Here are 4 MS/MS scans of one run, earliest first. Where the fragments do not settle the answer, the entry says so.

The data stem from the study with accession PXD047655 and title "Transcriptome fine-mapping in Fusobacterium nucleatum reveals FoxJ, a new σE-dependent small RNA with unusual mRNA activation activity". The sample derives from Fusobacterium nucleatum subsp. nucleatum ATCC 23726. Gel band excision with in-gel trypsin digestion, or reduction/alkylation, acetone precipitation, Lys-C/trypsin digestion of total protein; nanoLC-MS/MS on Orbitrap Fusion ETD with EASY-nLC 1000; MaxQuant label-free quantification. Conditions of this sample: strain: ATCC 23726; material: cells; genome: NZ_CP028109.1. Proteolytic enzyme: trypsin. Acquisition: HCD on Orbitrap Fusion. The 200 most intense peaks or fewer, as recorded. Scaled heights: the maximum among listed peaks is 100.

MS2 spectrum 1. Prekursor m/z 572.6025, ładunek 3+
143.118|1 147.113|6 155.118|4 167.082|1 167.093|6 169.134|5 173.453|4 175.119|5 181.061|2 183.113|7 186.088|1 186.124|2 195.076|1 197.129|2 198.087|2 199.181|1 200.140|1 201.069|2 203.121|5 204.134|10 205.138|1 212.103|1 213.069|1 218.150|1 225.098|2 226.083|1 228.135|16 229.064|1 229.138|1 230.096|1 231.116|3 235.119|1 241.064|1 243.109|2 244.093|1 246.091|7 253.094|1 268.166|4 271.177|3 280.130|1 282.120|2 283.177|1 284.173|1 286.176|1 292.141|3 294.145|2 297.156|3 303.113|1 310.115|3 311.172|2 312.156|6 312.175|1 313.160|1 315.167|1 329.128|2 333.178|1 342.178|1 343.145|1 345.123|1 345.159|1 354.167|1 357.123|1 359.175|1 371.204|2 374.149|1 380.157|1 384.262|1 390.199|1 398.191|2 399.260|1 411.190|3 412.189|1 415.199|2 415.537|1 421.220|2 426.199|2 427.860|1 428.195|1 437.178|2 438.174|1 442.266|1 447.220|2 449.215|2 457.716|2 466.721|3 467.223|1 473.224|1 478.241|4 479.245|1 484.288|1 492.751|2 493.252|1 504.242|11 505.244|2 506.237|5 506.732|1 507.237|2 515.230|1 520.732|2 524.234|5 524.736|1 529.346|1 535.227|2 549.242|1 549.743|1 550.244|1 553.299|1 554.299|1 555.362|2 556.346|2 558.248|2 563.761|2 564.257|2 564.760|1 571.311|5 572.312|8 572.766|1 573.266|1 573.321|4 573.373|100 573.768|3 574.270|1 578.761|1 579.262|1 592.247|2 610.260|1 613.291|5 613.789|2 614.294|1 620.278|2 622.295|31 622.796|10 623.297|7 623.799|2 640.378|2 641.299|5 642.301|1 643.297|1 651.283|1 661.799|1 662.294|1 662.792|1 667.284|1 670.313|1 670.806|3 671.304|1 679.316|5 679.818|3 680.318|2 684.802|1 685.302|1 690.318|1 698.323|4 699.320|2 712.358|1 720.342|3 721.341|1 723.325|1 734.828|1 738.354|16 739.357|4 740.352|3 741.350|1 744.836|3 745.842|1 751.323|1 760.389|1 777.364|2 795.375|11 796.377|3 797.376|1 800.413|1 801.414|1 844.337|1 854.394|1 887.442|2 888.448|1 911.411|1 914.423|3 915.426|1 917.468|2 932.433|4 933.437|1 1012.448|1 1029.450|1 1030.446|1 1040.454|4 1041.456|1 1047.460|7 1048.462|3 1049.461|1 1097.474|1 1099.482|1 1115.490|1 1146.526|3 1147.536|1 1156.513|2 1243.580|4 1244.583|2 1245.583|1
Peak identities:
  147.11 y1
  204.13 y2
  333.18 y3
  167.09 y3(2+)
  390.20 y4
  447.22 y5
  504.24 y6
  698.32 y7
  795.38 y8
  398.19 y8(2+)
  932.43 y9
  466.72 y9(2+)
  1047.46 y10
  524.23 y10(2+)
  1146.53 y11
  1243.58 y12
  622.30 y12(2+)
  679.32 y13(2+)
  744.84 y14(2+)
  228.14 b3
  359.18 b4
  186.12 y2-H2O
  315.17 y3-H2O
  777.36 y8-H2O
  914.42 y9-H2O
  457.72 y9-H2O(2+)
  1029.45 y10-H2O
  515.23 y10-H2O(2+)
  613.29 y12-H2O(2+)
  670.31 y13-H2O(2+)
  670.81 y13-NH3(2+)
  200.14 a3
  169.13 int(PV-CO)
  197.13 int(PV)
  203.12 int(VM-CO)
  212.10 int(NP)
  225.10 int(DH-CO)
  226.08 int(GGE-H2O)
  231.12 int(VM)
  235.12 int(HP)
  244.09 int(GGE)
  246.09 int(MN)
  253.09 int(DH)
  292.14 int(PH[Carbamidomethyl])
  311.17 int(NPV)
  312.16 int(PVD)
  343.15 int(MNP)
  345.16 int(VMN)
  426.20 int(NPVD)
  449.22 int(PVDH)
  592.25 int(PH[Carbamidomethyl]GGGE)
  740.35 int(PVDHPH[Carbamidomethyl])
  205.14 y2 13C
  229.14 b3 13C
  312.18 int(NPV) 13C
  313.16 int(PVD) 13C
  467.22 y9(2+) 13C
  505.24 y6 13C
  524.74 y10(2+) 13C
  613.79 y12-H2O(2+) 13C
  614.29 y12-H2O(2+) 13C2
  622.80 y12(2+) 13C
  623.30 y12(2+) 13C2
  623.80 y12(2+) 13C3
  671.30 y13-NH3(2+) 13C
  679.82 y13(2+) 13C
  680.32 y13(2+) 13C2
  699.32 y7 13C
  741.35 int(PVDHPH[Carbamidomethyl]) 13C
  796.38 y8 13C
  797.38 y8 13C2
  915.43 y9-H2O 13C
  933.44 y9 13C
  1030.45 y10-H2O 13C
  1048.46 y10 13C
  1049.46 y10 13C2
  1147.54 y11 13C
  1244.58 y12 13C
  1245.58 y12 13C2
Rank 1: GAVMNPVDHPH[Carbamidomethyl]GGGEGK
Est. probability: 45%
Alternative assignments: GAVMNPVDH[Carbamidomethyl]PHGGGEGK [25%]
Neutral mass: 1714.786 Da

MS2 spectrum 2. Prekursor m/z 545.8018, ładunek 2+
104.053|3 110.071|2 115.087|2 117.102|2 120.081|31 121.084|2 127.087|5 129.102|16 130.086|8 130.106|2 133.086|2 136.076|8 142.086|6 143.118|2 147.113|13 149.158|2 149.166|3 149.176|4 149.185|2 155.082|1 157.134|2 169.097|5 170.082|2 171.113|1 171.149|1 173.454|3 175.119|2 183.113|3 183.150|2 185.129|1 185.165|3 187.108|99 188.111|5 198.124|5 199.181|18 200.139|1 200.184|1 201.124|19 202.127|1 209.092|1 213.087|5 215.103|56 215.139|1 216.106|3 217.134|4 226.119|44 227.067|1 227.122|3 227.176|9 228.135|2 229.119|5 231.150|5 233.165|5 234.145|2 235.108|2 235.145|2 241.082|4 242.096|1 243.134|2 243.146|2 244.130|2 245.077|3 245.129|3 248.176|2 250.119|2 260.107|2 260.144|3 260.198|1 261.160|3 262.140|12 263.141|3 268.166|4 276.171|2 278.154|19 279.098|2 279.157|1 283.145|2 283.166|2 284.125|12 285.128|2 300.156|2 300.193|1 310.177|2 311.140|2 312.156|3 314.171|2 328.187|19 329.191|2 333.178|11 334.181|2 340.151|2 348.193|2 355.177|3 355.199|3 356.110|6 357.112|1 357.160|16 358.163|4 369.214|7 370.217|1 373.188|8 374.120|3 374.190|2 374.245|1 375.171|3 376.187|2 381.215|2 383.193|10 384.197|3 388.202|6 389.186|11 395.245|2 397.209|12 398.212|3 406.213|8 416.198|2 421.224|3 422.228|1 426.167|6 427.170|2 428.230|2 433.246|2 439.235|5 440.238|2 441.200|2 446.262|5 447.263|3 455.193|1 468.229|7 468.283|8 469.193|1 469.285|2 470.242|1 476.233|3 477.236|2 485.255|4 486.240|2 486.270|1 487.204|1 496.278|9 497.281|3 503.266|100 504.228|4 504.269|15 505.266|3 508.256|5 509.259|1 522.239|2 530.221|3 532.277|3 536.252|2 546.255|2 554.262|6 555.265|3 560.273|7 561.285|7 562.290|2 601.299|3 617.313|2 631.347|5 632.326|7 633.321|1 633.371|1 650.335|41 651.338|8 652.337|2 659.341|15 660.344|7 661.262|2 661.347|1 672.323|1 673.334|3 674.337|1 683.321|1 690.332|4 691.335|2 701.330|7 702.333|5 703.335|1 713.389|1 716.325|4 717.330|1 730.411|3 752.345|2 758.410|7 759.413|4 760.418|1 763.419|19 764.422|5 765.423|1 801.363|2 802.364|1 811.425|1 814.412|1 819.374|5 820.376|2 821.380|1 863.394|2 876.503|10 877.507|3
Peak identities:
  147.11 y1
  278.15 y2
  406.21 y3
  503.27 y4
  650.34 y5
  763.42 y6
  876.50 y7
  215.10 b2
  328.19 b3
  129.10 y1-H2O
  130.09 y1-NH3
  260.14 y2-H2O
  388.20 y3-H2O
  389.19 y3-NH3
  485.26 y4-H2O
  486.24 y4-NH3
  310.18 b3-H2O
  187.11 a2
  300.19 a3
  198.12 int(PQ-CO)
  199.18 int(IL-CO)
  217.13 int(FP-CO)
  226.12 int(PQ)
  227.18 int(IL)
  233.17 int(LF-CO)
  245.13 int(FP)
  260.11 int(QM)
  261.16 int(LF)
  357.16 int(PQM)
  373.19 int(FPQ)
  374.25 int(ILF)
  486.27 int(LFPQ)
  504.23 int(FPQM)
  104.05 immonium M
  120.08 immonium F
  121.08 immonium F 13C
  130.11 y1-H2O 13C
  188.11 a2 13C
  200.18 int(IL-CO) 13C
  216.11 b2 13C
  227.12 int(PQ) 13C
  279.16 y2 13C
  329.19 b3 13C
  358.16 int(PQM) 13C
  374.19 int(FPQ) 13C
  504.27 y4 13C
  651.34 y5 13C
  652.34 y5 13C2
  764.42 y6 13C
  765.42 y6 13C2
  877.51 y7 13C
Rank 1: DVILFPQMK
Est. probability: 99%
Modifications: none; Bond coverage: 7 of 8; From protein: Lysine--tRNA ligase (lysS, Q8RG52); Organism: Fusobacterium nucleatum; Neutral mass: 1089.589 Da

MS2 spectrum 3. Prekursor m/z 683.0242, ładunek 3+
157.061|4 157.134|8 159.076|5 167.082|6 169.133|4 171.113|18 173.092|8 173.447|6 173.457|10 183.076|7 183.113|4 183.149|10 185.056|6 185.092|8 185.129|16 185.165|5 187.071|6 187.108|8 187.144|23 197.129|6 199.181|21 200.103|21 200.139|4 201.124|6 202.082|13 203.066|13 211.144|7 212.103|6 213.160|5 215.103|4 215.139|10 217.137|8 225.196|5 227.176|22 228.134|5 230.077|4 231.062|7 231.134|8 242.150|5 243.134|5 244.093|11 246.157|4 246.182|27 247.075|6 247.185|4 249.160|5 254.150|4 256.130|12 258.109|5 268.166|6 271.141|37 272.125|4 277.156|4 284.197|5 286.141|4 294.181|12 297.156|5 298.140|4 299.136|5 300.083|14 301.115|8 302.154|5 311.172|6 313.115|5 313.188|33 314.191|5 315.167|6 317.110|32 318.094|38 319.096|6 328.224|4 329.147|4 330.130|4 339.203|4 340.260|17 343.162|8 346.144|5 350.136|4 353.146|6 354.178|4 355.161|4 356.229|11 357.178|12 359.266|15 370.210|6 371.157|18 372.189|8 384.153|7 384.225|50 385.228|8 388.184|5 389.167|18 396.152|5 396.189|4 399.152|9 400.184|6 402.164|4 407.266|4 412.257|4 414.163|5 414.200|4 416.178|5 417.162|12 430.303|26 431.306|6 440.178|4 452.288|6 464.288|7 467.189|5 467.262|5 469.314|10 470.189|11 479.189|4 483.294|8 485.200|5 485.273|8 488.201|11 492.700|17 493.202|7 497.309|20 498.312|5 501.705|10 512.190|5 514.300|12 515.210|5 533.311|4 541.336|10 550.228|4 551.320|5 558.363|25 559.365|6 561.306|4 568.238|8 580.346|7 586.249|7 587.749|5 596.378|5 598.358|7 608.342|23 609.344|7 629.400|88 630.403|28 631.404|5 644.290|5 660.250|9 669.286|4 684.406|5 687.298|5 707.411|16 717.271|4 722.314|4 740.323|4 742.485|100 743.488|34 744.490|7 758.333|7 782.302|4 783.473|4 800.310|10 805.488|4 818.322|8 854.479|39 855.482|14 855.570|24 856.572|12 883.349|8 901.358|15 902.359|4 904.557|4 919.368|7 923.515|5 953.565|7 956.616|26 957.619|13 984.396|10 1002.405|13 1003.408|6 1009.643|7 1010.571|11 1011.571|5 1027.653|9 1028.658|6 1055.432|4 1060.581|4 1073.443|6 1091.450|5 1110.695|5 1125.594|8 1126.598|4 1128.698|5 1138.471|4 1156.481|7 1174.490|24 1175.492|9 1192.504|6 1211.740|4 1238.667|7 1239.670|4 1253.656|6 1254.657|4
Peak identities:
  246.18 y2
  359.27 y3
  430.30 y4
  558.36 y5
  629.40 y6
  742.49 y7
  855.57 y8
  956.62 y9
  1027.65 y10
  1128.70 y11
  203.07 b2
  318.09 b3
  417.16 b4
  488.20 b5
  660.25 b7
  717.27 b8
  818.32 b9
  919.37 b10
  1091.45 b12
  1192.50 b13
  541.34 y5-NH3
  1009.64 y10-H2O
  1110.70 y11-H2O
  1211.74 y12-H2O
  185.06 b2-H2O
  300.08 b3-H2O
  399.15 b4-H2O
  470.19 b5-H2O
  800.31 b9-H2O
  901.36 b10-H2O
  1002.41 b11-H2O
  1073.44 b12-H2O
  1174.49 b13-H2O
  389.17 a4
  228.13 int(VAG)
  230.08 int(GDG)
  244.09 int(AGD)
  271.14 int(AQA)
  284.20 int(AIV)
  286.14 int(DVA)
  301.12 int(AGDG)
  313.19 int(LAQ)
  328.22 int(TIL)
  330.13 int(N[Deamidated]DV)
  343.16 int(DVAG)
  384.23 int(LAQA)
  412.26 int(QAIV)
  247.19 y2 13C
  314.19 int(LAQ) 13C
  319.10 b3 13C
  385.23 int(LAQA) 13C
  431.31 y4 13C
  559.37 y5 13C
  630.40 y6 13C
  631.40 y6 13C2
  743.49 y7 13C
  744.49 y7 13C2
  856.57 y8 13C
  902.36 b10-H2O 13C
  957.62 y9 13C
  1003.41 b11-H2O 13C
  1028.66 y10 13C
  1175.49 b13-H2O 13C
Rank 1: SN[Deamidated]DVAGDGTTTATILAQAIVK
Est. probability: 95%
Modifications: deamidation on N2; Bond coverage: 17 of 20; From protein: Chaperonin GroEL (groEL, Q8R5X7); Organism: Fusobacterium nucleatum; Neutral mass: 2046.051 Da

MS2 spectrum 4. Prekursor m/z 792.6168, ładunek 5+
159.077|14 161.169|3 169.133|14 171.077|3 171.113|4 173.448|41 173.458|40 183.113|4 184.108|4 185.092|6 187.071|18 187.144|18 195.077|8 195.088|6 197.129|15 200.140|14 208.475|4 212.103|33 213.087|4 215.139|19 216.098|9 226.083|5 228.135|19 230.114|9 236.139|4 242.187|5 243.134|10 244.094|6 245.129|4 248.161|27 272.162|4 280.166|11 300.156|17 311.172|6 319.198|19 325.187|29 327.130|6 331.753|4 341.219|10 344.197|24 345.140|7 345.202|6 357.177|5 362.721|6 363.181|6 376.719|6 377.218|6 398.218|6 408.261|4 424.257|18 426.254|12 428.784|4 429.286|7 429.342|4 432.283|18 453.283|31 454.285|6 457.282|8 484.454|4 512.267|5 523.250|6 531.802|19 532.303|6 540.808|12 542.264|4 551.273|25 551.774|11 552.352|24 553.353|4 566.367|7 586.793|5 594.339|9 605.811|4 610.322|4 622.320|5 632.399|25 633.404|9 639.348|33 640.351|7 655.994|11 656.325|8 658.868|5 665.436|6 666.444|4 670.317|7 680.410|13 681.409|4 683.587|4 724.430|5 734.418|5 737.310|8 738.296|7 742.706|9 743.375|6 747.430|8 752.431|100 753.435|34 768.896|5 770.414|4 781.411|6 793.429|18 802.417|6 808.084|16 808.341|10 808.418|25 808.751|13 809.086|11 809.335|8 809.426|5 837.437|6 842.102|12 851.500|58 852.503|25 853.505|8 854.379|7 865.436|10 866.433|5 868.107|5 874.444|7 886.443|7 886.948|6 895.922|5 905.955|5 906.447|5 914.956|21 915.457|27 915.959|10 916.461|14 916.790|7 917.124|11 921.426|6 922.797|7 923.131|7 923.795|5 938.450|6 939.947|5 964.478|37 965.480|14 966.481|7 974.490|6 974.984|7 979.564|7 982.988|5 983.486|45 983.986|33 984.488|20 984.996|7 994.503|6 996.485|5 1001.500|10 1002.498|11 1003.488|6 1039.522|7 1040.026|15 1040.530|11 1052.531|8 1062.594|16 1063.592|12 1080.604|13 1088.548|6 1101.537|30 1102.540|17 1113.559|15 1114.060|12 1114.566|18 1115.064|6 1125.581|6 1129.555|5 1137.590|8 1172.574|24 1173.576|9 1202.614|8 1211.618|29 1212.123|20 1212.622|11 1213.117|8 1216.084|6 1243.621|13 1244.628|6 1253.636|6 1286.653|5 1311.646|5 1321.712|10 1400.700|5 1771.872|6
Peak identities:
  248.16 y2
  319.20 y3
  432.28 y4
  632.40 y6
  747.43 y7
  964.48 y9
  1101.54 y10
  551.27 y10(2+)
  1172.57 y11
  586.79 y11(2+)
  1771.87 y17
  886.44 y17(2+)
  914.96 y18(2+)
  983.49 y19(2+)
  655.99 y19(3+)
  1040.03 y20(2+)
  1113.56 y21(2+)
  742.71 y21(3+)
  1211.62 y23(2+)
  808.08 y23(3+)
  922.80 y26(3+)
  187.07 b2
  300.16 b3
  639.35 b6
  752.43 b7
  376.72 b7(2+)
  851.50 b8
  426.25 b8(2+)
  979.56 b9
  1080.60 b10
  540.81 b10(2+)
  542.26 y10-H2O(2+)
  905.96 y18-H2O(2+)
  1202.61 y23-H2O(2+)
  1253.64 y24-NH3(2+)
  622.32 b6-NH3
  311.17 b6-H2O(2+)
  734.42 b7-H2O
  1062.59 b10-H2O
  531.80 b10-H2O(2+)
  159.08 a2
  272.16 a3
  169.13 int(PV-CO)
  184.11 int(PN-CO)
  187.14 int(TL-CO)
  195.09 int(HG)
  197.13 int(PV)
  200.14 int(NL-CO)
  212.10 int(PN)
  215.14 int(TL)
  216.10 int(NT)
  226.08 int(EN-H2O)
  228.14 int(NL)
  230.11 int(QT)
  242.19 int(IK)
  243.13 int(LE)
  244.09 int(EN)
  245.13 int(PF)
  325.19 int(PNL)
  327.13 int(ENT-H2O)
  341.22 int(LVQ)
  344.20 int(PVF)
  345.14 int(ENT)
  357.18 int(LEN)
  398.22 int(FIH)
  424.26 int(PNLV)
  453.28 int(IKPN)
  457.28 int(PVFI)
  594.34 int(PVFIH)
  345.20 int(PVF) 13C
  377.22 b7(2+) 13C
  454.29 int(IKPN) 13C
  532.30 b10-H2O(2+) 13C
  551.77 y10(2+) 13C
  633.40 y6 13C
  640.35 b6 13C
  656.33 y19(3+) 13C
  753.44 b7 13C
  808.42 y23(3+) 13C
  808.75 y23(3+) 13C2
  809.09 y23(3+) 13C3
  852.50 b8 13C
  853.51 b8 13C2
  886.95 y17(2+) 13C
  915.46 y18(2+) 13C
  915.96 y18(2+) 13C2
  916.46 y18(2+) 13C3
  923.13 y26(3+) 13C
  965.48 y9 13C
  966.48 y9 13C2
  983.99 y19(2+) 13C
  984.49 y19(2+) 13C2
  985.00 y19(2+) 13C3
  1040.53 y20(2+) 13C
  1063.59 b10-H2O 13C
  1102.54 y10 13C
  1114.06 y21(2+) 13C
  1114.57 y21(2+) 13C2
  1115.06 y21(2+) 13C3
  1173.58 y11 13C
  1212.12 y23(2+) 13C
  1212.62 y23(2+) 13C2
  1213.12 y23(2+) 13C3
Rank 1: DAIKPNLVQTLENTPVFIHGGPFANIAHGC[Carbamidomethyl]N[Deamidated]SILATK
Est. probability: 98%
Modifications: carbamidomethylation on C30 and deamidation on N31; Bond coverage: 22 of 36; From protein: Formate--tetrahydrofolate ligase (fhs, Q8RHF4); Organism: Fusobacterium nucleatum; Neutral mass: 3958.048 Da